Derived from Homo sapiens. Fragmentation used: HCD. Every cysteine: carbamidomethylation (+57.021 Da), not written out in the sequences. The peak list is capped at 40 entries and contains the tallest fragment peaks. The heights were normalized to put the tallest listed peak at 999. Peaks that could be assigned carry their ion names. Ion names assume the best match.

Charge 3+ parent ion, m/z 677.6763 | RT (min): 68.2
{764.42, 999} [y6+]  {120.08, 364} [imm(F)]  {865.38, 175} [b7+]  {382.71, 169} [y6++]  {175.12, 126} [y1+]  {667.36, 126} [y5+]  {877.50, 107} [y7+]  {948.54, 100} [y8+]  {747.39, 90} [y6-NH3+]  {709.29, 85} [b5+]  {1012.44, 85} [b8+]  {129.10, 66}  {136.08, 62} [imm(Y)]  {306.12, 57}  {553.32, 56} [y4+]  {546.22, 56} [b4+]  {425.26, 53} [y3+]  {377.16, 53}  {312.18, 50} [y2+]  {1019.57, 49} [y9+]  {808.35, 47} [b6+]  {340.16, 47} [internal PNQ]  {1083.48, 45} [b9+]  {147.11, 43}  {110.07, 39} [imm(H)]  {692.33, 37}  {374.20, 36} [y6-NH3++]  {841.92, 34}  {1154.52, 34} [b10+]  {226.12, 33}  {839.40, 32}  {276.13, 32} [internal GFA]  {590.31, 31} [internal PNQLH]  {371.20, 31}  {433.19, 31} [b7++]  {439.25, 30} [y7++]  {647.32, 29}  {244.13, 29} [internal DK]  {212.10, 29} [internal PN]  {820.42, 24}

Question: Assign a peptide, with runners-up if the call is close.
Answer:
1. (ac)-MDKEYVGFAALPNQLHR	99%

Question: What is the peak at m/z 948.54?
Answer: The signal at m/z 948.54 is annotated y8+: the last 8 residues (ALPNQLHR), charge 1+.

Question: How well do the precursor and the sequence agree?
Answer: The theoretical m/z is 677.6754, which gives an error of +1.3 ppm.